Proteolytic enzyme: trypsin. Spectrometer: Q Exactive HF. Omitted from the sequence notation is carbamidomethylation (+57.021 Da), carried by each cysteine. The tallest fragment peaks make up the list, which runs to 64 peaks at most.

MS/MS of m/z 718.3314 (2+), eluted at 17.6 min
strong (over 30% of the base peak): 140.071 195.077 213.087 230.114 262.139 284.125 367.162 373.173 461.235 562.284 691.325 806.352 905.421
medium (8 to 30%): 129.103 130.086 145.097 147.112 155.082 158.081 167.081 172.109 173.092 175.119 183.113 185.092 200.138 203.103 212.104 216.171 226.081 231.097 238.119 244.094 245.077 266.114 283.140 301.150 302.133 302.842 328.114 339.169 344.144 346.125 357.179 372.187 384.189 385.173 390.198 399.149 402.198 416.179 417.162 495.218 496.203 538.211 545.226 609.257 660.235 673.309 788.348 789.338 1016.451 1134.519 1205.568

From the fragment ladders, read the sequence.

The precursor appears at m/z 718.3314 with charge 2+; its neutral mass is 1434.648 Da.

Here is the y series, read from the C-terminus and starting from water plus a proton (19.018):
y1 147.112: +128.094 = K
y2 262.139: +115.027 = D
y3 390.198: +128.059 = Q
y4 461.235: +71.037 = A
y5 562.284: +101.049 = T
y6 691.325: +129.041 = E
y7 806.352: +115.027 = perhaps D
y8 905.421: +99.069 = V
y10 1134.519: +229.098 = tentatively Q + T, order unknown
y11 1205.568: +71.049 = A
Step from the final y ion to the whole peptide (MH+): 230.09 = tentatively E + T, order unknown

b series, N-terminal residue first, counted from a proton (1.007):
b2 231.097: +230.090 = tentatively E + T, or M + V, order unknown
b3 302.133: +71.036 = A

From these steps alone: [gap 230.090]A[gap 229.098]V[gap 115.027]ETAQDK.

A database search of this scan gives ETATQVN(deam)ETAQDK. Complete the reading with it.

- ET: calculated 230.090, observed 230.090
- TQ: calculated 229.106, observed 229.098
- N(deam): calculated 115.027, observed 115.027
Peptide mass: 1434.647 Da (calculated).

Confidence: confident, 99%
Matched peaks: 129.103 = y1-H2O, 130.086 = y1-NH3, 145.097 = internal-TA-CO, 147.112 = y1, 155.082 = internal-TA-H2O, 173.092 = internal-TA, 203.103 = a2, 212.104 = internal-TQ-H2O, 213.087 = b2-H2O, 230.114 = internal-TQ, 231.097 = b2, 244.094 = internal-QD, 245.077 = internal-N(deam)E, 262.139 = y2, 283.140 = internal-ATQ-H2O, 284.125 = b3-H2O, 301.150 = internal-ATQ, 302.133 = b3, 328.114 = internal-N(deam)ET-H2O, 344.144 = internal-VN(deam)E, 346.125 = internal-N(deam)ET, 372.187 = y3-H2O, 373.173 = y3-NH3, 385.173 = b4-H2O, 390.198 = y3, 402.198 = internal-TATQ, 416.179 = internal-TAQD, 417.162 = internal-N(deam)ETA, 461.235 = y4, 562.284 = y5, 673.309 = y6-H2O, 691.325 = y6, 788.348 = y7-H2O, 806.352 = y7, 905.421 = y8, 1016.451 = y9-NH3, 1134.519 = y10, 1205.568 = y11